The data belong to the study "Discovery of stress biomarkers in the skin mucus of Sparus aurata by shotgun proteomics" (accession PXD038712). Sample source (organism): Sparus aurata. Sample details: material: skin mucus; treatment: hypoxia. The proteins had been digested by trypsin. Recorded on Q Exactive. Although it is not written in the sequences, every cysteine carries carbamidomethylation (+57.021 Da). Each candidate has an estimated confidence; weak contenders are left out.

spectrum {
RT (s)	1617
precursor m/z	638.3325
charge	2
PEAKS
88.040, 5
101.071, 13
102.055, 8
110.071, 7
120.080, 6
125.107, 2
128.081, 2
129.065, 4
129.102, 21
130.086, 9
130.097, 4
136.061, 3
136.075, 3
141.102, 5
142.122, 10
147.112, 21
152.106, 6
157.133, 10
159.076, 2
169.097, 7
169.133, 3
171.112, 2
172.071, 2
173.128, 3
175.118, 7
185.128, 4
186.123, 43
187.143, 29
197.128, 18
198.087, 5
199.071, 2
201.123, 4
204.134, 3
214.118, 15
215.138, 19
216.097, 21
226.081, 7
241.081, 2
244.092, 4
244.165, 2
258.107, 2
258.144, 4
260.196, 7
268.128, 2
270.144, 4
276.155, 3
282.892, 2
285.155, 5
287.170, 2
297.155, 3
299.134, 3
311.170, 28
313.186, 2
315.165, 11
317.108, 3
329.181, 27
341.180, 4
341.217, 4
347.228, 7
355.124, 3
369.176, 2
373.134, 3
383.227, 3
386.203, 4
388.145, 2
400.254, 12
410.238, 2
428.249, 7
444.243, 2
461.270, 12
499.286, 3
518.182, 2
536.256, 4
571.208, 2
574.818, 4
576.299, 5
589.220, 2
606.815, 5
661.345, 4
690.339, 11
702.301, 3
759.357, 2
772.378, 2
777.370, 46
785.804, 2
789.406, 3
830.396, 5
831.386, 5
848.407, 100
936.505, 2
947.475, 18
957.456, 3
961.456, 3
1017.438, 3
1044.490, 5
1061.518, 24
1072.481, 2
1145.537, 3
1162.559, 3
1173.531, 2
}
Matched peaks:
147.112,y1 +K
260.196,y2 +L
347.228,y3 +S
461.270,y4 +N
576.299,y5 +D
690.339,y6 +N
777.370,y7 +S
848.407,y8 +A
947.475,y9 +V
1061.518,y10 +N
1162.559,y11 +T
215.138,b2 +LT
329.181,b3 +N
428.249,b4 +V
499.286,b5 +A
129.102,y1-H2O
130.086,y1-NH3
444.243,y4-NH3
759.357,y7-H2O
830.396,y8-H2O
831.386,y8-NH3
1044.490,y10-NH3
1145.537,y11-NH3
197.128,b2-H2O
311.170,b3-H2O
410.238,b4-H2O
187.143,a2
400.254,a4
159.076,internal-AS
171.112,internal-VA
173.128,internal-SL-CO
186.123,internal-NV-CO
198.087,internal-TN-H2O
201.123,internal-SL
214.118,internal-NV
216.097,internal-TN
258.144,internal-VAS
285.155,internal-NVA
297.155,internal-TNV-H2O
315.165,internal-TNV
317.108,internal-SND
386.203,internal-TNVA
388.145,internal-ASND
88.040,imm. D
ID: LTNVASNDNSLK, confident
Molecular formula: C52H90N16O21
Precursor error: +3.0 ppm
Cleavages seen: 11 of 11
Neutral mass: 1274.650 Da
Order not shown by the fragments: none